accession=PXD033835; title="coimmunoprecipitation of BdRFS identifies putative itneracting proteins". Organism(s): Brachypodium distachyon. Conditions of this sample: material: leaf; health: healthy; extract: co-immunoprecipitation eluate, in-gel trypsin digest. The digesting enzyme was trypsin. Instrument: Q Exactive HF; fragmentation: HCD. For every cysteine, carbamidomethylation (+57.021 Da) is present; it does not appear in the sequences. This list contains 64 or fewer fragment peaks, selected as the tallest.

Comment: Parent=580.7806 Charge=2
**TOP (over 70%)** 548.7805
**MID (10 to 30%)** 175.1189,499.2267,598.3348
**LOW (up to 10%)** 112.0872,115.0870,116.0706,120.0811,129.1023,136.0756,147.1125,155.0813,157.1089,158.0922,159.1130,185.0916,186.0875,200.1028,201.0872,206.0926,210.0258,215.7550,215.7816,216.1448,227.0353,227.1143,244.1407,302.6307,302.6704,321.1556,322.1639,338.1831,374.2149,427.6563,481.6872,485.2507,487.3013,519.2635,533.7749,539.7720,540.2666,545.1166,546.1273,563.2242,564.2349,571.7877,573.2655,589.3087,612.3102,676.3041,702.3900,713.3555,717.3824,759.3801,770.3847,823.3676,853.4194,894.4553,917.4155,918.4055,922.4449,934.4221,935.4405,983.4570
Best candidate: SRM(+15.99)GDLFYR (0.99)
Molecular formula: C50H77N15O15S
Monoisotopic mass: 1159.5444 Da
Share of listed intensity explained: 75%
Bond coverage: 7 of 8
Neutral mass: 1159.547 Da
Annotation:
175.12,y1
338.18,y2
485.25,y3
598.33,y4
713.36,y5
770.38,y6
917.42,y7
244.14,b2
563.22,b5
676.30,b6
823.37,b7
157.11,y1-H2O
158.09,y1-NH3
321.16,y2-NH3
853.42,y7-CH4SO
227.11,b2-NH3
499.23,b5-CH4SO
612.31,b6-CH4SO
759.38,b7-CH4SO
922.44,b8-CH4SO
216.14,a2
548.78,prec-CH4SO^2
112.09,Imm-R-NH3
120.08,Imm-F
136.08,Imm-Y